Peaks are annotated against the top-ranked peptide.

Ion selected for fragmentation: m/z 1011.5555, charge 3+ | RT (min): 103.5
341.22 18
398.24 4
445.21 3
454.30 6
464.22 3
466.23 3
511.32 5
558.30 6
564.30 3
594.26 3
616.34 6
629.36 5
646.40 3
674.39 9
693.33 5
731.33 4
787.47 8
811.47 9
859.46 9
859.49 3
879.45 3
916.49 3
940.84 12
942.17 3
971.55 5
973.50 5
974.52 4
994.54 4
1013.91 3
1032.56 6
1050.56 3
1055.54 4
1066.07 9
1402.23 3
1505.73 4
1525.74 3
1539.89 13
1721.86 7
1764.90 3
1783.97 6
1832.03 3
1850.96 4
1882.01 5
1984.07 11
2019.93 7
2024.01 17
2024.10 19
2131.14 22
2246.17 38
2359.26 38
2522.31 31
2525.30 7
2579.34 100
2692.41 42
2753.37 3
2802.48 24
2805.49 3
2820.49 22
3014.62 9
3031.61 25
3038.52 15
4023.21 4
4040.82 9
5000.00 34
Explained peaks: 971.55 -> y8, 1539.89 -> y13, 1783.97 -> y15, 1984.07 -> y17, 2131.14 -> y18, 1066.07 -> y18^2, 2246.17 -> y19, 2359.26 -> y20, 2522.31 -> y21, 2579.34 -> y22, 2692.41 -> y23, 2820.49 -> y24, 940.84 -> y24^3, 341.22 -> b3, 454.30 -> b4, 511.32 -> b5, 674.39 -> b6, 787.47 -> b7, 2802.48 -> y24-H2O, 1402.23 -> y24-NH3^2, 973.50 -> b17-NH3^2, 398.24 -> VQLG internal
Candidates:
#1 LVQLGYLDFTVEDVRDVVVEIIDNLR (confidence 0.90)
Modified residues: none; Chemical formula: C137H222N34O43; Precursor mass error: +7.1 ppm; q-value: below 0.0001

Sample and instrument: The sample was obtained from Adineta vaga. Experimental condition: material: whole animal soluble protein extract. The digest was prepared with trypsin. Measured on timsTOF Pro.